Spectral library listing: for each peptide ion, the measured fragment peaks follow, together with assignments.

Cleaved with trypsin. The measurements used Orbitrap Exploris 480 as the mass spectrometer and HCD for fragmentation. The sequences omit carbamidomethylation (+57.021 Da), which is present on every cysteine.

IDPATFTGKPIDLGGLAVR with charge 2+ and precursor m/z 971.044
129.10 | 13%
141.10 | 5% = internal-PA-CO
147.11 | 5%
169.10 | 12% = internal-PA
175.12 | 10% = y1+
186.12 | 8% = internal-GK
199.18 | 5%
211.14 | 6% = internal-PI
227.10 | 10%
228.99 | 5%
229.12 | 5% = b2+
242.15 | 5% = internal-GLA
246.18 | 4%
249.12 | 4% = internal-TF
252.13 | 12% = internal-PAT-H2O
270.14 | 18% = internal-PAT
284.12 | 5% = internal-DPA
287.17 | 6% = internal-TGK
326.17 | 9% = b3+
357.18 | 4%
367.16 | 5%
399.20 | 4%
416.22 | 4%
417.22 | 5% = internal-PATF
470.26 | 4% = a5+
480.24 | 5% = b5-H2O+
498.25 | 6% = b5+
500.25 | 6%
514.23 | 4%
518.26 | 6% = internal-PATFT
572.35 | 6% = y6+
627.31 | 5% = b6-H2O+
645.32 | 5% = b6+
664.37 | 8%
685.44 | 25% = y7+
703.38 | 13%
722.42 | 4% = y14++
746.37 | 5% = b7+
772.94 | 8% = y15++
800.46 | 8% = y8+
808.95 | 4%
847.99 | 8% = y17-H2O++
848.49 | 11% = y17-H2O++ iso1
856.99 | 59% = y17++
858.45 | 7%
913.54 | 4% = y9+
914.50 | 8% = y18++
915.00 | 10%
953.51 | 5%
962.53 | 6% = prec-NH3++
1010.60 | 100% = y10+
1138.69 | 9% = y11+
1179.59 | 11%
1187.61 | 5%
1195.72 | 30% = y12+
1258.66 | 6%
1293.63 | 9%
1296.76 | 28% = y13+
1359.71 | 12%
1443.83 | 17% = y14+
1526.78 | 4%
1544.88 | 10% = y15+
1616.87 | 10%
1715.88 | 5%
Est. probability: 99%

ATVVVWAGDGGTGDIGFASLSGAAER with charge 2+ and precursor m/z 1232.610
120.08 | 34% = imm. F
129.10 | 11%
136.08 | 12%
147.11 | 10%
173.13 | 35%
175.12 | 7% = y1+
201.12 | 80%
227.10 | 11%
228.99 | 8%
254.15 | 19% = b3-H2O+
272.16 | 7% = b3+
283.14 | 25%
284.12 | 7%
303.17 | 12%
332.19 | 31%
348.19 | 69%
353.22 | 7% = b4-H2O+
371.23 | 24% = b4+
430.19 | 7%
447.22 | 100%
470.30 | 8% = b5+
483.26 | 7%
511.25 | 7%
526.22 | 15%
528.27 | 9%
546.29 | 35%
590.29 | 9% = y6+
639.31 | 13%
659.37 | 49%
772.46 | 21%
790.40 | 7% = y8+
811.36 | 17%
861.44 | 7% = y9+
939.42 | 8%
958.54 | 8%
968.49 | 7%
977.49 | 39%
1015.56 | 18%
1059.02 | 10%
1065.53 | 15% = y11+
1126.59 | 9%
1143.62 | 15%
1154.53 | 8%
1178.61 | 15% = y12+
1182.52 | 11%
1258.64 | 8%
1295.60 | 16%
1315.67 | 31%
1350.67 | 8% = y14+
1408.68 | 14%
1428.75 | 17%
1451.71 | 8% = y15+
1507.75 | 17%
1565.76 | 19% = y17+
1613.82 | 9%
1622.79 | 16%
1670.85 | 7%
1680.81 | 11%
1727.88 | 14%
1737.81 | 28% = y19+
1738.78 | 15%
1808.85 | 19% = y20+
1953.94 | 36%
1994.92 | 16% = y21+
Est. probability: 99%

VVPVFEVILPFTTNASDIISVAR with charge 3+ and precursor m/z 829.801
120.08 | 70% = imm. F
129.10 | 33%
136.08 | 62%
143.12 | 67%
147.11 | 26%
169.13 | 53%
171.15 | 51% = a2+
175.12 | 60% = y1+
183.15 | 41%
185.17 | 20%
197.13 | 48%
199.14 | 23% = b2+
200.14 | 38%
201.12 | 20%
211.14 | 31%
213.16 | 25%
217.13 | 45%
228.13 | 44%
228.98 | 50%
245.13 | 29%
254.15 | 30%
340.19 | 26%
341.22 | 22%
344.20 | 23% = internal-PVF
376.19 | 29% = internal-VFE
432.26 | 40% = y4+
473.24 | 60% = internal-PVFE
482.30 | 20%
501.21 | 21%
545.34 | 40% = y5+
572.31 | 83% = internal-PVFEV
595.38 | 35%
614.30 | 24%
658.43 | 42% = y6+
659.91 | 23%
660.42 | 31%
671.38 | 22% = b6+
685.39 | 82% = internal-PVFEVI
708.47 | 20%
724.93 | 33%
746.39 | 20% = y14++
773.45 | 37% = y7+
791.45 | 26%
798.47 | 80%
799.44 | 59%
800.43 | 51%
831.43 | 26%
860.49 | 100% = y8+
863.50 | 28%
931.51 | 60%
932.50 | 38%
933.49 | 22%
950.53 | 48%
1045.56 | 53% = y10+
1063.62 | 55%
1064.62 | 70%
1146.62 | 35% = y11+
1176.70 | 41%
1177.70 | 53%
1205.65 | 25%
1247.66 | 37% = y12+
1318.76 | 42%
1319.80 | 20%
1491.78 | 59% = y14+
Est. probability: 99%

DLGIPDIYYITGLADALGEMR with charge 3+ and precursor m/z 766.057
120.08 | 38%
129.10 | 24%
136.08 | 69% = imm. Y
143.12 | 30%
146.10 | 13%
147.11 | 12%
157.13 | 32%
159.09 | 28%
169.13 | 15%
175.12 | 29% = y1+
185.13 | 22%
186.09 | 17%
201.12 | 75% = a2+
213.09 | 41%
215.14 | 16%
228.98 | 55%
229.12 | 54% = b2+
235.11 | 14%
245.16 | 38%
273.16 | 38%
286.14 | 100% = b3+
288.20 | 19%
306.16 | 14% = y2+
326.17 | 41% = internal-IPD
371.23 | 16% = a4+
399.22 | 15% = b4+
461.24 | 15%
489.23 | 16% = internal-PDIY
492.22 | 33% = y4+
575.76 | 25%
605.31 | 16% = y5+
611.28 | 51%
615.35 | 17%
625.31 | 20%
652.30 | 16% = internal-PDIYY
653.29 | 29%
676.34 | 40% = y6+
738.39 | 14%
791.36 | 25% = y7+
846.46 | 14%
859.48 | 12%
860.48 | 18%
862.41 | 45% = y8+
863.42 | 16%
928.50 | 20%
928.99 | 18%
937.41 | 17%
973.55 | 14%
975.53 | 15%
1021.03 | 16%
1032.50 | 33%
1033.53 | 19%
1036.49 | 18%
1056.56 | 18%
1070.60 | 34%
1071.60 | 60%
1072.60 | 62%
1101.62 | 12%
1133.56 | 39% = y11+
1221.56 | 16%
1246.65 | 18% = y12+
1257.68 | 13%
1258.69 | 18%
1409.71 | 15% = y13+
Est. probability: 99%